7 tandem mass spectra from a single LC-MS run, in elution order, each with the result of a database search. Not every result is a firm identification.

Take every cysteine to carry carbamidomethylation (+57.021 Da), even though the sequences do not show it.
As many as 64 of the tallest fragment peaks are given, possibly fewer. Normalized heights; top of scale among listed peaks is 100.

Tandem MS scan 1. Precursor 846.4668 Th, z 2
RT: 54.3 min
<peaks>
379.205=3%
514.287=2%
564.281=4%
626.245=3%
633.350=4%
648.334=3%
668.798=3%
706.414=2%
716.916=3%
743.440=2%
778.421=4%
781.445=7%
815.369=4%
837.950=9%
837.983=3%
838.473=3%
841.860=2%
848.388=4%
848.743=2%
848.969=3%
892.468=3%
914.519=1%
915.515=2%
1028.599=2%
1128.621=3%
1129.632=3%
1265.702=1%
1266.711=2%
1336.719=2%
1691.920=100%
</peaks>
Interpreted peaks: 743.440 = y7, 914.519 = y9 +NG, 1128.621 = y11 +TL, 1265.702 = y12 +H, 633.350 = y12^2, 1336.719 = y13 +A, 564.281 = b5, 778.421 = b7 +TL, 892.468 = b8 +N, 837.950 = p-NH3^2, 1691.920 = p, 1129.632 = y11 M+1, 1266.711 = y12 M+1
Top candidate: NQLAHTLNGSSLALPR
Confidence: 0.90
Precursor error: +4.5 ppm | Intensity explained: 73% | Residues the ladder does not order: N1-L3, T6-L7, S10-R16

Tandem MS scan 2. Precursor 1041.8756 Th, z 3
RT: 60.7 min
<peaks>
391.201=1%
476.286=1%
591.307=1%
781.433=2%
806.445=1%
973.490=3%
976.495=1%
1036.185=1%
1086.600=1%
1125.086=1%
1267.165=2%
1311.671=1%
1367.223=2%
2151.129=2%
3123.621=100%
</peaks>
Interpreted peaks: 973.490 = y8, 1086.600 = y9 +I, 1267.165 = y22^2, 1367.223 = y24^2 +IS, 391.201 = b3 +LYN, 591.307 = b5 +IS, 2151.129 = b19, 1036.185 = p-NH3^3, 3123.621 = p
Top candidate: LYNISPGYQHPKDPNSLLIPTDVEKER
Confidence: 0.60

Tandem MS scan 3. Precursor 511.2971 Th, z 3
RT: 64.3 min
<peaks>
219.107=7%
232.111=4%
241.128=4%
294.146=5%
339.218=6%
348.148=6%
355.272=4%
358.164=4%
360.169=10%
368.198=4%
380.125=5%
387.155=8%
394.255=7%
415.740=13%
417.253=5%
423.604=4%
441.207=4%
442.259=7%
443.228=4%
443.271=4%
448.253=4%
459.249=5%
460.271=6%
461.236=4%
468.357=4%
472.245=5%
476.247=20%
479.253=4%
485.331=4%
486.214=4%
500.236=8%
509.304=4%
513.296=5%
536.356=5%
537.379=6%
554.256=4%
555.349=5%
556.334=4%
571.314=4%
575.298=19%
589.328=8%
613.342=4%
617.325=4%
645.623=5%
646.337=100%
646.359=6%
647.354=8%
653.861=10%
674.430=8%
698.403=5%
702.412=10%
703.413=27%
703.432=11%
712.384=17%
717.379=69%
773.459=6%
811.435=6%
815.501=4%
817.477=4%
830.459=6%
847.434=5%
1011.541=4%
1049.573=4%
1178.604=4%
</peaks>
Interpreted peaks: 460.271 = y4, 575.298 = y5 +D, 646.337 = y6 +A, 717.379 = y7 +A, 830.459 = y8 +I, 415.740 = y8^2, 355.272 = b3 +IIK, 555.349 = b5 +EA, 702.412 = b6 +F, 815.501 = b7 +I, 442.259 = y4-H2O, 461.236 = internal-EAFI, 476.247 = internal-KEAF
Top candidate: IIKEAFIAADELAK
Confidence: 0.99
Precursor error: +2.4 ppm | Intensity explained: 47% | Residues the ladder does not order: I1-K3, E4-A5, E11-K14

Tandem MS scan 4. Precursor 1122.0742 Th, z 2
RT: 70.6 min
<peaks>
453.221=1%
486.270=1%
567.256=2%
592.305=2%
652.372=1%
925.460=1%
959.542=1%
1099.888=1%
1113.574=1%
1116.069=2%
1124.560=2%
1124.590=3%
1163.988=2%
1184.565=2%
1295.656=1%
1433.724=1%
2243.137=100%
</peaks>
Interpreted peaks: 652.372 = y6, 925.460 = y9 +GSE, 486.270 = b5, 1113.574 = p-NH3^2, 2243.137 = p
Top candidate: SNKGVNPIFPTYGSEFSISAK
Confidence: 0.60

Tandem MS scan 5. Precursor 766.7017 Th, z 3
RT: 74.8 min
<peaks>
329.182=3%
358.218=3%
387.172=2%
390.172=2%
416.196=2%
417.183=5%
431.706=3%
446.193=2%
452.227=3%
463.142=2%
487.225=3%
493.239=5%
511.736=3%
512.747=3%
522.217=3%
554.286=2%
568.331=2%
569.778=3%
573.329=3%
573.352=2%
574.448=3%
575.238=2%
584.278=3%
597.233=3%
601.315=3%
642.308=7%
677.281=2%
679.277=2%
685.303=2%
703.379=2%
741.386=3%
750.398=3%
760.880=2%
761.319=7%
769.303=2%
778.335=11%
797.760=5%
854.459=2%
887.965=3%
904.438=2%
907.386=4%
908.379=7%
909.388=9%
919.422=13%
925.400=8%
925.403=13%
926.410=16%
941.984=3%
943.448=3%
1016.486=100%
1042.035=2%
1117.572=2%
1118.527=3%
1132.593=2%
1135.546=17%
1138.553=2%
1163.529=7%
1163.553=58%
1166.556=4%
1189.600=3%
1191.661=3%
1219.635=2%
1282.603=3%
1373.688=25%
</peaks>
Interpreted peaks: 573.329 = y5, 431.706 = y7^2 +CE, 919.422 = y8 +G, 1016.486 = y9 +P, 1163.553 = y10 +F, 1373.688 = y12 +PI, 760.880 = y13^2 +F, 778.335 = b7, 925.403 = b8 +F, 1135.546 = b10 +PI, 1282.603 = b11 +F, 329.182 = y3-NH3, 416.196 = b4-H2O, 417.183 = b4-NH3, 761.319 = b7-NH3, 907.386 = b8-H2O, 908.379 = b8-NH3, 1118.527 = b10-NH3
Top candidate: QGFTSEQFPIFPGCENLQAK
Confidence: 0.90
Precursor error: +2.0 ppm | Intensity explained: 64% | Source protein: Protein involved in gliding motility RemB (SAMN05444388_101257, A0A1M5G520) | Residues: 24-43 | Species: Flavobacterium johnsoniae | Residues the ladder does not order: Q1-Q7, P9-I10, C14-E15, N16-K20

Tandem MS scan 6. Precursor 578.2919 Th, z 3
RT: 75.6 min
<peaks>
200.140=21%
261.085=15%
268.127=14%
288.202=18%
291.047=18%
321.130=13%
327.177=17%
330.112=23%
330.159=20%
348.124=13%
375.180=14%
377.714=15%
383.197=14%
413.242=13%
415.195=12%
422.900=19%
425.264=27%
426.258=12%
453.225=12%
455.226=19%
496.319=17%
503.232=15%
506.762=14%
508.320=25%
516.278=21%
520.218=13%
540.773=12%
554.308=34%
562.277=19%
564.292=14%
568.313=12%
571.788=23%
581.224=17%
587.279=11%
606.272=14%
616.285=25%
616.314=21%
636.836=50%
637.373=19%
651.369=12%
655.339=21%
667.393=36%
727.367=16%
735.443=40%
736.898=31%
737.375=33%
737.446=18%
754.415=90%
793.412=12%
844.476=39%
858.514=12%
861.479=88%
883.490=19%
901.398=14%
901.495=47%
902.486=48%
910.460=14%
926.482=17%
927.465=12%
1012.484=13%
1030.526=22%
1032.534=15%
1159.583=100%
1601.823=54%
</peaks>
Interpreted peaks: 288.202 = y2 +IR, 425.264 = y3 +H, 554.308 = y4 +E, 667.393 = y5 +L, 754.415 = y6 +S, 377.714 = y6^2, 901.495 = y7 +F, 1030.526 = y8 +E, 1159.583 = y9 +E, 636.836 = y10^2 +I, 736.898 = y12^2 +SL, 1601.823 = y13 +E, 348.124 = b3 +MES, 883.490 = y7-H2O, 506.762 = y8-H2O^2, 571.788 = y9-NH3^2, 330.112 = b3-H2O
Top candidate: MESLIEEFSLEHIR
Confidence: 0.99
Precursor error: +2.1 ppm | Intensity explained: 40% | Residues the ladder does not order: I13-R14

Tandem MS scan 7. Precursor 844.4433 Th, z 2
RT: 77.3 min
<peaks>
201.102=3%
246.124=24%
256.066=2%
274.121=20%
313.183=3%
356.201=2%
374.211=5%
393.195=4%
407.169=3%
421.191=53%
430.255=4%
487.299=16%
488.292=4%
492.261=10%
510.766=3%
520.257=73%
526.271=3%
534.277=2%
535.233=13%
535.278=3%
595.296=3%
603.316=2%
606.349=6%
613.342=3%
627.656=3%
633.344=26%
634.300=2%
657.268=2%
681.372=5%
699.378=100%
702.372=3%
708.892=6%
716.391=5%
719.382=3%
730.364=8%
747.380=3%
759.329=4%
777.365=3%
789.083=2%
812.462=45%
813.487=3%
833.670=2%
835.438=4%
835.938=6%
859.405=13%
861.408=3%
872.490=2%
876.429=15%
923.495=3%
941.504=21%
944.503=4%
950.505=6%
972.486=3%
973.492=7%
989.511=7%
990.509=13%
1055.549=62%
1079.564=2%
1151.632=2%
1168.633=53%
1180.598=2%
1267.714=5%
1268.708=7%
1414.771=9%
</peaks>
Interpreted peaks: 374.211 = y3 +QAR, 487.299 = y4 +L, 699.378 = y6 +PD, 812.462 = y7 +L, 941.504 = y8 +E, 1055.549 = y9 +N, 1168.633 = y10 +I, 1414.771 = y12 +FV, 274.121 = b2 +CI, 421.191 = b3 +F, 520.257 = b4 +V, 633.344 = b5 +I, 747.380 = b6 +N, 876.429 = b7 +E, 989.511 = b8 +L, 681.372 = y6-H2O, 923.495 = y8-H2O, 730.364 = b6-NH3, 859.405 = b7-NH3, 972.486 = b8-NH3, 246.124 = a2, 393.195 = a3, 492.261 = a4, 835.438 = p-H2O^2, 835.938 = p-NH3^2
Top candidate: CIFVINELPDLQAR
Confidence: 0.99
Precursor error: -2.5 ppm | Intensity explained: 79% | Source protein: Magnesium chelatase subunit I (SAMN05444388_10792, A0A1M5QNE8) | Residues: 179-192 | Species: Flavobacterium johnsoniae | Residues the ladder does not order: C1-I2, P9-D10, Q12-R14

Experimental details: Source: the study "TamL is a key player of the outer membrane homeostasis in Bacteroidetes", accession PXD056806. This one is from Flavobacterium johnsoniae. The sample: medium: CYE medium. Digestion: trypsin. The measurements were made on timsTOF Pro.